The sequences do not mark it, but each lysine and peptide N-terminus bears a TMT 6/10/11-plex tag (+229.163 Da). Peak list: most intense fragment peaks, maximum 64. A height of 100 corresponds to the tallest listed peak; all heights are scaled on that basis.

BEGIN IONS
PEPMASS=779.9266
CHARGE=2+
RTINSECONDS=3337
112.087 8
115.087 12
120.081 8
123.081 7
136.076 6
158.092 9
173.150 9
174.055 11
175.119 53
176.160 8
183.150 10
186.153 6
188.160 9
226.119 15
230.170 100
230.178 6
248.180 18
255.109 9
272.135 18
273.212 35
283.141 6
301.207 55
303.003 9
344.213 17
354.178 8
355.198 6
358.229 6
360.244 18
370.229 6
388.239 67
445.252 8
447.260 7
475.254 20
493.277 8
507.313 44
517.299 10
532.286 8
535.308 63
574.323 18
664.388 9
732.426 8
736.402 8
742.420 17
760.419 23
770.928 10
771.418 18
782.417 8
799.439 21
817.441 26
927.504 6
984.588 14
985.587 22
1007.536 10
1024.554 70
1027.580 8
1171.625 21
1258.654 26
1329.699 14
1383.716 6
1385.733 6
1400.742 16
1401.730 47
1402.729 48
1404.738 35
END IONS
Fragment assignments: 112.087 [imm(R-NH3)]; 120.081 [imm(F)]; 158.092 [y1-NH3]; 175.119 [y1]; 226.119 [PQ internal]; 230.170 [tag ion]; 272.135 [y2-NH3]; 273.212 [a1]; 283.141 [PQG internal]; 301.207 [b1]; 355.198 [GPIS internal]; 360.244 [a2]; 370.229 [b2-H2O]; 388.239 [b2]; 445.252 [y4]; 493.277 [PQGPI internal]; 507.313 [a3]; 517.299 [b3-H2O]; 532.286 [y5]; 535.308 [b3]; 732.426 [a5]; 742.420 [y7]; 760.419 [b5]; 770.928 [prec-H2O²⁺]; 771.418 [prec-NH3²⁺]; 782.417 [y8-NH3]; 799.439 [y8]; 817.441 [b6]; 927.504 [y9]; 1007.536 [y10-NH3]; 1024.554 [y10]; 1027.580 [b8]; 1171.625 [b10]; 1258.654 [y12]
Likeliest peptide: ASFPQGPISGVNR [0.99]
PTMs: only the fixed ones; Theoretical neutral mass: 1557.8466 Da; Error: -5.1 ppm; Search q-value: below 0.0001; Measured neutral mass: 1557.839 Da; Stretches of unproven order: P7-I8, V11-N12

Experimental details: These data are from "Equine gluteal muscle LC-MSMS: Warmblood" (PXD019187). Organism of origin: Equus caballus. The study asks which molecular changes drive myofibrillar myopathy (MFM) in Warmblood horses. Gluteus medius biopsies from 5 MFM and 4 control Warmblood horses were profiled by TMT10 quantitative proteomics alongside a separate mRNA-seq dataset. The sample: strain: Warmblood; material: gluteus medius muscle; mixed groups: myofibrillar myopathy and control horses in one TMT10 set; extract: RIPA buffer protein extract, tryptic peptides. The enzyme used for digestion was trypsin. Data were collected on Q Exactive HF.